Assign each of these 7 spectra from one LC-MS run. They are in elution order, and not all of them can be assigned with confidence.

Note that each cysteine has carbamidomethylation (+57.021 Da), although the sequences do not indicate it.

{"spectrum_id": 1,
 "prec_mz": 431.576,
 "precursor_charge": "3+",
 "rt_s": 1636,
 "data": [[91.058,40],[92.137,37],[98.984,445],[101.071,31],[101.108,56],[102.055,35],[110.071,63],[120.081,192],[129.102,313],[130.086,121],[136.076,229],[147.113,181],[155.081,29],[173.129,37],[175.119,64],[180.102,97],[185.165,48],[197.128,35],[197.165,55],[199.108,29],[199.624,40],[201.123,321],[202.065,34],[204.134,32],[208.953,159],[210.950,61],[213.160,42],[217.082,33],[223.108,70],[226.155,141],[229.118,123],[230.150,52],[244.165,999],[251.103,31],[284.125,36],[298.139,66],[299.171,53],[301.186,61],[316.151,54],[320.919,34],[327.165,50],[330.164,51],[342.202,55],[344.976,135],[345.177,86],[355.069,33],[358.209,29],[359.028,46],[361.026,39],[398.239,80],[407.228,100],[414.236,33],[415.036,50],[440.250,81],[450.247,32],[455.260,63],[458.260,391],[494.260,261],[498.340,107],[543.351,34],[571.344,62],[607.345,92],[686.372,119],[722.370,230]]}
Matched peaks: y1 = 147.113; y2 = 244.165; y3 = 407.228; y4 = 494.260; y5 = 607.345; y6 = 722.370; b2 = 230.150; b3 = 345.177; b4 = 458.260; b5 = 571.344; b6 = 686.372; y1-H2O = 129.102; y1-NH3 = 130.086; y2-H2O = 226.155; b3-H2O = 327.165; b4-H2O = 440.250; a1 = 101.108; a5 = 543.351; int(IS-CO) = 173.129; int(IS) = 201.123; int(TD) = 217.082; int(SY-CO) = 223.108; int(DL) = 229.118; int(SY) = 251.103; int(DIS-H2O) = 298.139; int(DIS) = 316.151; int(TDL) = 330.164; int(DLI) = 342.202; immonium Y = 136.076
Leading candidate: KTDLIDISYPK [very high]
Chemical formula: C59H97N13O19
Share of listed intensity explained: 65%
Backbone bonds with an ion: 9 of 10
Protein match: Deacetylase PdaC domain-containing protein (RIL182_03780, C7GBN5)
Residues: 89-99
Organism: Roseburia intestinalis
Observed mass: 1291.706 Da

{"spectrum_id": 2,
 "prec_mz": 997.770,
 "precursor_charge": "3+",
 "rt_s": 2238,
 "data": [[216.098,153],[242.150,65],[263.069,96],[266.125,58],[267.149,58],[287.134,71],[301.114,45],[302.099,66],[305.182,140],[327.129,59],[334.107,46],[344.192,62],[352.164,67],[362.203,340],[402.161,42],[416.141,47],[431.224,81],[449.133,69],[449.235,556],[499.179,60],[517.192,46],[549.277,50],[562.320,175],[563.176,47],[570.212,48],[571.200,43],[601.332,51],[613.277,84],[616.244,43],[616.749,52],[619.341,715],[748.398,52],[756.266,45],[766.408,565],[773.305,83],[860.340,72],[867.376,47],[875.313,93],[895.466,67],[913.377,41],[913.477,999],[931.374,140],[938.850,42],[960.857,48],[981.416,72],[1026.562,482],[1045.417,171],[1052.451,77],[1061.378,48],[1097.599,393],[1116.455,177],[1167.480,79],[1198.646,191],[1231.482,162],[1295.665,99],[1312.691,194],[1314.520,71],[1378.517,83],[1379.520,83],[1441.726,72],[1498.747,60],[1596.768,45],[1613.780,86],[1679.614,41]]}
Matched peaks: no ion series assigned
Leading candidate: no reliable match
Observed mass: 2990.288 Da

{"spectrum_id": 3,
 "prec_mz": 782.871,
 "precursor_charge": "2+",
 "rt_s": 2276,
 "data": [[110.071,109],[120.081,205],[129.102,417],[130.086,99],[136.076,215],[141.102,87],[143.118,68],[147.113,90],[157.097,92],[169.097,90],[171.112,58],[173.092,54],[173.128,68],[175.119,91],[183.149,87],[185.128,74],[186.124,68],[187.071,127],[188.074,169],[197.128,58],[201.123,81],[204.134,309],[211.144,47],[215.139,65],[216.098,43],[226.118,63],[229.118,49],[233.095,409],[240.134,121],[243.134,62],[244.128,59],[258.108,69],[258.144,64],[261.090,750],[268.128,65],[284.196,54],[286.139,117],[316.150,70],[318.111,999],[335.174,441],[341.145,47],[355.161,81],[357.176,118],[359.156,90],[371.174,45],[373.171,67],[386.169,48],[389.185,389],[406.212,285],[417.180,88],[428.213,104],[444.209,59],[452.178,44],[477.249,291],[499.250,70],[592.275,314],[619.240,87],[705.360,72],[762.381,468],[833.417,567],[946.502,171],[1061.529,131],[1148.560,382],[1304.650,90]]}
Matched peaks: y1 = 147.113; y2 = 204.134; y5 = 592.275; y6 = 705.360; y9 = 1061.529; y11 = 1304.650; b2 = 261.090; y1-H2O = 129.102; y1-NH3 = 130.086; y2-H2O = 186.124; a2 = 233.095; int(LNE) = 357.176
Leading candidate: EMDKLNELWDSGK [moderate]
Observed mass: 1563.727 Da

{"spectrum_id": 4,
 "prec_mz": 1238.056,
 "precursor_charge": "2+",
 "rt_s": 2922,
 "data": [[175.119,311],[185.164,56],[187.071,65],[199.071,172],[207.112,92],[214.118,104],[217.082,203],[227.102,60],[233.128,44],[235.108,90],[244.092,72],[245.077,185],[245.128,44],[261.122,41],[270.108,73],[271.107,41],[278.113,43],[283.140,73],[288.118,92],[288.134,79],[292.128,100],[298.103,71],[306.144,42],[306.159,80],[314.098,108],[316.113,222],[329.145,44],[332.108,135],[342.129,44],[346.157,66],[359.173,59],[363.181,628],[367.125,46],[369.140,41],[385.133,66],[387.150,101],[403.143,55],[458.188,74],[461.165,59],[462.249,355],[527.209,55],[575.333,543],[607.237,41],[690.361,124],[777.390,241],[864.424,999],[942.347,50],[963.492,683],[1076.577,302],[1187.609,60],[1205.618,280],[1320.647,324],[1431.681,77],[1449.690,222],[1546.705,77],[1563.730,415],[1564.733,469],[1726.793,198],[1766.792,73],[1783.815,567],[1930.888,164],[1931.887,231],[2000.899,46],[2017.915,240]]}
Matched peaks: no ion series assigned
Leading candidate: no peptide assigned
Observed mass: 2474.097 Da

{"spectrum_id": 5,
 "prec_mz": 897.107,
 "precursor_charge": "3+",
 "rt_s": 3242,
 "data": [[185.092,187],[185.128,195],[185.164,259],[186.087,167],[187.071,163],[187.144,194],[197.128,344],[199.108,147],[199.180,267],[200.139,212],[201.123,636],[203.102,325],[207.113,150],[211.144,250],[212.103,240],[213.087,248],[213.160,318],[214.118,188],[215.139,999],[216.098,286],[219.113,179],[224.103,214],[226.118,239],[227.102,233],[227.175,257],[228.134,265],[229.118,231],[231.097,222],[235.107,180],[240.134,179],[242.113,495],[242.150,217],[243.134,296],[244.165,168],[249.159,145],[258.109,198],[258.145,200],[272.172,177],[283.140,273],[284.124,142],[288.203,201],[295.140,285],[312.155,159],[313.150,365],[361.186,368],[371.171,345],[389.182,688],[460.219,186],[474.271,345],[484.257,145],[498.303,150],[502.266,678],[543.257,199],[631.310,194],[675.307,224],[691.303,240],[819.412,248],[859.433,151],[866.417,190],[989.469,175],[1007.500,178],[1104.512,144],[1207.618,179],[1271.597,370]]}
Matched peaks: no ion series assigned
Leading candidate: unassigned
Observed mass: 2688.299 Da

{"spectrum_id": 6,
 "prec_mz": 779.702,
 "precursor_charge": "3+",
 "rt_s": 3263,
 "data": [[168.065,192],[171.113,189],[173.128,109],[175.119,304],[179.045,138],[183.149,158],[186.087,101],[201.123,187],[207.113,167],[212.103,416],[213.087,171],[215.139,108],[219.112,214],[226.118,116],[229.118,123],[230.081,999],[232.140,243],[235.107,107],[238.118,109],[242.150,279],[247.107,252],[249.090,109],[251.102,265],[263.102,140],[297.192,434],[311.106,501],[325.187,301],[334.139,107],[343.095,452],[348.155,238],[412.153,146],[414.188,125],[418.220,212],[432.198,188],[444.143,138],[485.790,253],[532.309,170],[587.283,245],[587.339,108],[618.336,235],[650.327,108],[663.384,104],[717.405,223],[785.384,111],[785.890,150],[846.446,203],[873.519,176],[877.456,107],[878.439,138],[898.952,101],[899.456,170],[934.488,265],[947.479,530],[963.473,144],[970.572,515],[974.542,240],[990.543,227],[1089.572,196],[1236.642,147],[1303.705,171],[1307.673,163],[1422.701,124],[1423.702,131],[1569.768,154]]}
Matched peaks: no ion series assigned
Leading candidate: unknown
Observed mass: 2336.084 Da
A peptide near this m/z would explain some peaks: SFFRPELIVVDVPYSPLETK, 3+, precursor 779.43. Ions: b2 = 235.107; y5 = 587.339; b7 = 877.456; y8 = 934.488; b8 = 990.543; b11 = 1303.705

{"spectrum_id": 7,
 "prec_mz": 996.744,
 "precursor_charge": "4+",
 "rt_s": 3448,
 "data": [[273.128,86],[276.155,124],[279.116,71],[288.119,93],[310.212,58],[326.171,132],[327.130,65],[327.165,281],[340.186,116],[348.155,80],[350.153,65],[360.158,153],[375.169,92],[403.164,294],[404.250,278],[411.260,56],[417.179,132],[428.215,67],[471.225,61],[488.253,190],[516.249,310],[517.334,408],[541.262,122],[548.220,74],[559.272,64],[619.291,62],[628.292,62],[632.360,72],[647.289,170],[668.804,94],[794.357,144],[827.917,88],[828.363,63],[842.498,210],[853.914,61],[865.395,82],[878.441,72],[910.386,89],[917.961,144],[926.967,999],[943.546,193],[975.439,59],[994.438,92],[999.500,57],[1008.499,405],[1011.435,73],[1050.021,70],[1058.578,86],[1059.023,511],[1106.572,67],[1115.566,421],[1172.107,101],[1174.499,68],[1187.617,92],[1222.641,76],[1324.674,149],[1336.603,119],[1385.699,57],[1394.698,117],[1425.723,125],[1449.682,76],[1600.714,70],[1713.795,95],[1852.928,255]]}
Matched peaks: no ion series assigned
Leading candidate: no confident match
Observed mass: 3982.947 Da

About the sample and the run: Species sampled: Roseburia intestinalis L1-82. Recorded for this sample: strain: L1-82; genome: PRJNA30005; medium: YCFA with 0.5% glucose; time: mid-exponential phase. Protein cleavage by trypsin. For these measurements the instrument was Q Exactive and fragmentation was done by HCD.